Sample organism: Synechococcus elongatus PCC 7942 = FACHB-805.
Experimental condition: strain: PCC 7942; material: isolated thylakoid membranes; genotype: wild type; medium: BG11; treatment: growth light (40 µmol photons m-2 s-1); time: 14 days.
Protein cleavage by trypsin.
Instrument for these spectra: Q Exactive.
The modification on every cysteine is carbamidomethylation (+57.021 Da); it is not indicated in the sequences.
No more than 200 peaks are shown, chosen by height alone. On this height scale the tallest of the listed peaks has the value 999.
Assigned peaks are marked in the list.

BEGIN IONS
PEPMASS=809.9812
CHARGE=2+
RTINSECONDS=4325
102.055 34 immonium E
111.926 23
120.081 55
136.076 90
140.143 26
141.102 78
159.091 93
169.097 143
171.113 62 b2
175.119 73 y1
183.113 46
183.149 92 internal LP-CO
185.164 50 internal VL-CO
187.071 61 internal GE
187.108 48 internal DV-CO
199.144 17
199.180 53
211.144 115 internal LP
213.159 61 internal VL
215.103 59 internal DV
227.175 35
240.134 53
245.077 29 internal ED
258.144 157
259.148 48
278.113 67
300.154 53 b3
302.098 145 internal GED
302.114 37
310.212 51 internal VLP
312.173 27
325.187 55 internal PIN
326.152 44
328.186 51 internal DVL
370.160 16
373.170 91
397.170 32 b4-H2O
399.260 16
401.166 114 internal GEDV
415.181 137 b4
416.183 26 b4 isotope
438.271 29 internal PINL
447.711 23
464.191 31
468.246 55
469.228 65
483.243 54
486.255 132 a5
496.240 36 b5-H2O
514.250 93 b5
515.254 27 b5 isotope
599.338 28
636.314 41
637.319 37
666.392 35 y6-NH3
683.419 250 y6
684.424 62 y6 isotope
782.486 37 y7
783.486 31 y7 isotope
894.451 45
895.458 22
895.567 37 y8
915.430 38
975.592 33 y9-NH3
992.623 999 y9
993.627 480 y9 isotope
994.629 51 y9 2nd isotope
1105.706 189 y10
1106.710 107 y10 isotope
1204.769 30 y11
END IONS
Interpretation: IGEDVLPLVPINLAR (confidence 99%)
Modified residues: none | Elemental formula: C74H127N19O21 | Mass error: +1.5 ppm | Bond coverage: 9 of 14 | Observed mass: 1617.948 Da | Order not shown by the fragments: I1-G2, P10-A14